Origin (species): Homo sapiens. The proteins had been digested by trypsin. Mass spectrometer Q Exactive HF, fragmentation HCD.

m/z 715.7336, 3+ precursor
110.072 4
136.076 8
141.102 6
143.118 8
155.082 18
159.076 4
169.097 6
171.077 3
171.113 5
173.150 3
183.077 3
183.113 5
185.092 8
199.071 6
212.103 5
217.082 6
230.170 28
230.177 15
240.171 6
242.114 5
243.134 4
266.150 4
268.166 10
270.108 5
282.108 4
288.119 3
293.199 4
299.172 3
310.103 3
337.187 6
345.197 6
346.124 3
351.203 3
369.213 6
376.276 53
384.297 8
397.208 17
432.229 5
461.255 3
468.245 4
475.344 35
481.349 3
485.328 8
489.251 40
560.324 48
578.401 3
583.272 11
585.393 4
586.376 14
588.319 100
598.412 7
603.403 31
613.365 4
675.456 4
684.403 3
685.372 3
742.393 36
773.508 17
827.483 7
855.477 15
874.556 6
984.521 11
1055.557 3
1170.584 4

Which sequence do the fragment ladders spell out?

With a charge of 3+, the precursor at m/z 715.7336 amounts to 2144.179 Da as a neutral molecule.

In the y series, reading runs from the C-terminus and begins at water plus a proton (19.018):
y1 376.276: +357.258 = K(+229.16)
y2 475.344: +99.068 = V
y3 603.403: +128.059 = Q
y5 773.508: +170.105 = a gap that may be A + V, or G + L/I (this step gives no order)
y6 874.556: +101.048 = T
MH+ minus the last y ion: 1270.63 = an open gap

For the b series, read from the N-terminus and start from a proton (1.007):
b1 345.197: +344.190 = D with the terminal +229.16
b2 432.229: +87.032 = S
b3 489.251: +57.022 = G
b4 588.319: +99.068 = V
b5 685.372: +97.053 = P
b6 742.393: +57.021 = G
b7 855.477: +113.084 = L/I
b8 984.521: +129.044 = E
b9 1055.557: +71.036 = A
b10 1170.584: +115.027 = D

Between the cleavages of b 1170.584 and y 874.556, by the precursor mass: 101.05 = T

What the steps support is (tmt)-DSGVPGLEADTT[170.105 Da]QVK(tmt); they leave the rest open. L is written for L/I.

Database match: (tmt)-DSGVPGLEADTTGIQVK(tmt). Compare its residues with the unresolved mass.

170.105 = GI (calculated 170.106)
Calculated mass 2144.173 Da; observed 2144.179 Da.

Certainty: 0.99
Fragment assignments: internal GL-CO at 143.12; internal PG at 155.08; internal TG at 159.08; internal GL at 171.11; internal DT-H2O at 199.07; internal DT at 217.08; intact tag at 230.17; internal LE at 243.13; internal PGL at 268.17; internal ADT-H2O at 270.11; internal ADT at 288.12; internal GIQ at 299.17; b1 at 345.20; y1 at 376.28; internal PGLE at 397.21; b2 at 432.23; a3 at 461.26; internal PGLEA at 468.25; y2 at 475.34; b3 at 489.25; a4 at 560.32; internal PGLEAD at 583.27; y3-H2O at 585.39; y3-NH3 at 586.38; b4 at 588.32; y3 at 603.40; b5 at 685.37; b6 at 742.39; y5 at 773.51; a7 at 827.48; b7 at 855.48; y6 at 874.56; b8 at 984.52; b9 at 1055.56; b10 at 1170.58